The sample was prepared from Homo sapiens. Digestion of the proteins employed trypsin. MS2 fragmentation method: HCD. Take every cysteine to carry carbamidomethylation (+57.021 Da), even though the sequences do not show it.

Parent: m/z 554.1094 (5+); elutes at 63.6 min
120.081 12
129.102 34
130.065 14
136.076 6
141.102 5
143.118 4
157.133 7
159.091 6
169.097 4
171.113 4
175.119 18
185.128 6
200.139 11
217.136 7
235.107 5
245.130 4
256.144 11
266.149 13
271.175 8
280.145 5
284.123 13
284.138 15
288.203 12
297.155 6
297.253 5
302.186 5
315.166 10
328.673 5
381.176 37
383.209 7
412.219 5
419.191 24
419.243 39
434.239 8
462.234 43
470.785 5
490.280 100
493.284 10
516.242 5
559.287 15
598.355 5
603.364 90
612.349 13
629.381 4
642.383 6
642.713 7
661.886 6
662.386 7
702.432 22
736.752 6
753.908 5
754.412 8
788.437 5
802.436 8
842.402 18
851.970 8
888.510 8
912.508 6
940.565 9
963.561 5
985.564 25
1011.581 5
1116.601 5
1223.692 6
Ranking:
  AKDFPPADPTIKQKLMPWVLAMIR: secure
Mods: none | Formula: C129H208N32O31S2 | Monoisotopic mass: 2765.5125 Da | Mass error: -0.7 ppm | Neutral mass: 2765.511 Da | Order not shown by the fragments: A1-K2, A7-D8, P9-L15
Peak assignments:
120.081 12 imm. F
129.102 34 n/a
130.065 14 n/a
136.076 6 n/a
141.102 5 internal-PA-CO
143.118 4 n/a
157.133 7 internal-LA-CO
159.091 6 imm. W
169.097 4 internal-PA
171.113 4 n/a
175.119 18 y1
185.128 6 internal-LA
200.139 11 b2
217.136 7 n/a
235.107 5 n/a
245.130 4 internal-FP
256.144 11 internal-PW-CO
266.149 13 internal-PPA
271.175 8 y2-NH3
280.145 5 b5++
284.123 13 internal-PAD
284.138 15 internal-PW
288.203 12 y2
297.155 6 b3-H2O
297.253 5 n/a
302.186 5 y5++
315.166 10 b3
328.673 5 b6++
381.176 37 internal-PPAD
383.209 7 internal-PWV
412.219 5 n/a
419.191 24 n/a
419.243 39 y3
434.239 8 a4
462.234 43 b4
470.785 5 n/a
490.280 100 y4
493.284 10 y8++
516.242 5 n/a
559.287 15 b5
598.355 5 n/a
603.364 90 y5
612.349 13 n/a
629.381 4 n/a
642.383 6 y16+++
642.713 7 y16+++ isotope
661.886 6 n/a
662.386 7 n/a
702.432 22 y6
736.752 6 y19+++
753.908 5 n/a
754.412 8 n/a
788.437 5 n/a
802.436 8 n/a
842.402 18 b8
851.970 8 n/a
888.510 8 y7
912.508 6 n/a
940.565 9 n/a
963.561 5 n/a
985.564 25 y8
1011.581 5 n/a
1116.601 5 y9
1223.692 6 n/a